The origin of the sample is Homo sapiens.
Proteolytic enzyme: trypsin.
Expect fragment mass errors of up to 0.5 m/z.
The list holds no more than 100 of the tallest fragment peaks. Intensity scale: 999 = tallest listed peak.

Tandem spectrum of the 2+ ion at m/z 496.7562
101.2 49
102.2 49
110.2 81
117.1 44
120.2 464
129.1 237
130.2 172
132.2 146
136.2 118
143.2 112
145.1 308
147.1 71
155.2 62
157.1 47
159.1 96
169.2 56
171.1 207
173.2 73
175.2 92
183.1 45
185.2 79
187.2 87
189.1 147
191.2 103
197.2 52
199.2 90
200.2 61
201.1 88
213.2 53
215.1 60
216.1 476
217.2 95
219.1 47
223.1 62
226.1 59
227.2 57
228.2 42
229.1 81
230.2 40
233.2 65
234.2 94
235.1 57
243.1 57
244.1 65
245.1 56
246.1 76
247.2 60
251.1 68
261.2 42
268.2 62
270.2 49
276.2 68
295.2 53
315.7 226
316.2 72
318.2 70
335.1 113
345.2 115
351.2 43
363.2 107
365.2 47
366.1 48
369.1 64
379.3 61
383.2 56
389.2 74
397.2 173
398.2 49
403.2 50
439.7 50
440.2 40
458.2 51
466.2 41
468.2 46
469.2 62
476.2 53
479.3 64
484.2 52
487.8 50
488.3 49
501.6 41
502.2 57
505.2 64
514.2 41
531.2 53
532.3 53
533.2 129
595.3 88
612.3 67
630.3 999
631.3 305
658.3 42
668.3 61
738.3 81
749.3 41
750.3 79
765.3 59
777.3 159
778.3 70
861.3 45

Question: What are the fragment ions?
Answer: 147.1 [y1 +K] | 234.2 [y2 +S] | 476.2 [y4 +IE] | 533.2 [y5 +G] | 315.7 [y6++ +P] | 777.3 [y7 +F] | 145.1 [b2 +SG] | 216.1 [b3 +A] | 129.1 [y1-H2O] | 458.2 [y4-H2O] | 117.1 [a2] | 335.1 [a4] | 345.2 [y3-H2O or b4-H2O] | 363.2 [b4 or y3] | 630.3 [y6 or b7] | 120.2 [immonium F] | 778.3 [y7 13C]

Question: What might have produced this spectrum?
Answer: SGAFPGIESK, 0.99